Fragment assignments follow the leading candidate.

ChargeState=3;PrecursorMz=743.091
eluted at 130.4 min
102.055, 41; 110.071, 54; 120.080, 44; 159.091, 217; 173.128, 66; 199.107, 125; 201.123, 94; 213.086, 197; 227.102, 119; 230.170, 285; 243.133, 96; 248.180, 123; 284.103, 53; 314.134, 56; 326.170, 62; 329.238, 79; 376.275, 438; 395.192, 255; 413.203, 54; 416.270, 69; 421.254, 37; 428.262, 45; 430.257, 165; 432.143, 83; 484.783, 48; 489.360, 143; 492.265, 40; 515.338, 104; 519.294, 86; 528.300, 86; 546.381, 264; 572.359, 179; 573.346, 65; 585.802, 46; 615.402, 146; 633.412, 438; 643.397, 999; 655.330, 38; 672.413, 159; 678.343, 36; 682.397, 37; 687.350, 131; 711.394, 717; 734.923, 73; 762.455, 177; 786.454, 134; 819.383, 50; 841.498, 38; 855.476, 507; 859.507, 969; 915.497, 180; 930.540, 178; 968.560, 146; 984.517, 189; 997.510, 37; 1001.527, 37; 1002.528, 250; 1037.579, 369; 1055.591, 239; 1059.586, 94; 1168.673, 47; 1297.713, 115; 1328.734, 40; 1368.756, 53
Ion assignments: 376.275 -> y1+ +K(tmt), 489.360 -> y2+ +I, 546.381 -> y3+ +G, 633.412 -> y4+ +S, 762.455 -> y5+ +E, 859.507 -> y6+ +P, 430.257 -> y6++, 930.540 -> y7+ +A, 1059.586 -> y8+ +E, 329.238 -> b1+ +(tmt)-V, 416.270 -> b2+ +S, 515.338 -> b3+ +V, 572.359 -> b4+ +G, 643.397 -> b5+ +A, 855.476 -> b7+ +PD, 968.560 -> b8+ +L, 1055.591 -> b9+ +S, 1168.673 -> b10+ +L, 1297.713 -> b11+ +E, 1368.756 -> b12+ +A, 615.402 -> y4-H2O+, 841.498 -> y6-H2O+, 421.254 -> y6-H2O++, 1037.579 -> b9-H2O+, 173.128 -> internal-LS-CO, 199.107 -> internal-PE-CO, 201.123 -> internal-LS, 213.086 -> internal-PD, 227.102 -> internal-PE, 243.133 -> internal-LE, 314.134 -> internal-PES, 326.170 -> internal-PDL, 413.203 -> internal-PDLS, 655.330 -> internal-PDLSLE, 102.055 -> Imm-E, 230.170 -> tag ion
Candidate: (tmt)-VSVGAPDLSLEAPESGIK(tmt)
P(correct): 0.99
Mods: a TMT 6/10/11-plex tag on the N-terminus and a TMT 6/10/11-plex tag on K18
Elemental formula: C93[13C]8H169N21[15N]2O32
Calculated mass: 2226.2513 Da
Intensity explained: 69%
Bond coverage: 16 of 17
Measured neutral mass: 2226.251 Da
Order not fixed by the main ion series: P6-D7

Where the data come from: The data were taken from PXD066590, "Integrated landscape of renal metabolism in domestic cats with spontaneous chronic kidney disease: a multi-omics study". Sample: Felis catus. Conditions of this sample: material: kidney cortex. Proteins were proteolysed with trypsin. Source instrument: Orbitrap Fusion Lumos.